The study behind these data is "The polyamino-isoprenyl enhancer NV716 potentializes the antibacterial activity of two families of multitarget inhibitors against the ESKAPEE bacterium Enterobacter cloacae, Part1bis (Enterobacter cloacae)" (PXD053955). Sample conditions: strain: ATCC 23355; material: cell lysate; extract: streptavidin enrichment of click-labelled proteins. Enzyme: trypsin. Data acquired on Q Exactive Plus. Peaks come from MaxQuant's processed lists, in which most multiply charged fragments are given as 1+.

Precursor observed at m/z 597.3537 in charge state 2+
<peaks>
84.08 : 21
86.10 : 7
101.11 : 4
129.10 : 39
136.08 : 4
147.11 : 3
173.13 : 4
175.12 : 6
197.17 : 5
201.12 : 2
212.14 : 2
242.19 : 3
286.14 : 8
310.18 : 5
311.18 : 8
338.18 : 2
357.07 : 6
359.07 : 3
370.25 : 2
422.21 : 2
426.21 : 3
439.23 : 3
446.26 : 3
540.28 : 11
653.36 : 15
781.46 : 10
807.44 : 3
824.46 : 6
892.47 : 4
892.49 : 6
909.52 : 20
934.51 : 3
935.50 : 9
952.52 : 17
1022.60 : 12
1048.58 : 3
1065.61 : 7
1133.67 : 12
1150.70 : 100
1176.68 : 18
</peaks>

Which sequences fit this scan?
KIQK[Carbamyl]LTTYR
Chance of being right: 0.90

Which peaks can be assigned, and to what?
84.08 immonium K-NH3, 952.52 y7, 653.36 y5, 540.28 y4, 935.50 y7-NH3, 86.10 immonium L/I, 1065.61 y8, 175.12 y1, 824.46 y6, 136.08 immonium Y, 101.11 a1, 242.19 b2, 807.44 y6-NH3, 934.51 y7-H2O, 439.23 y3, 1048.58 y8-NH3, 338.18 y2, 370.25 b3

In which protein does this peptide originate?
Formate acetyltransferase (WP5S18C02_16880, A0A6S5JQE4), residues 588 to 596; it is shared, with other genes numbering 2.

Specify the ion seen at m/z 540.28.
The identity of the m/z 540.28 peak is y4: the last 4 residues (TTYR), charge 1+.

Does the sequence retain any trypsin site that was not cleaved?
n = 1; after K1.

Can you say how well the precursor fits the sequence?
The calculated m/z comes out at 597.3537, for an error of 0.0 ppm.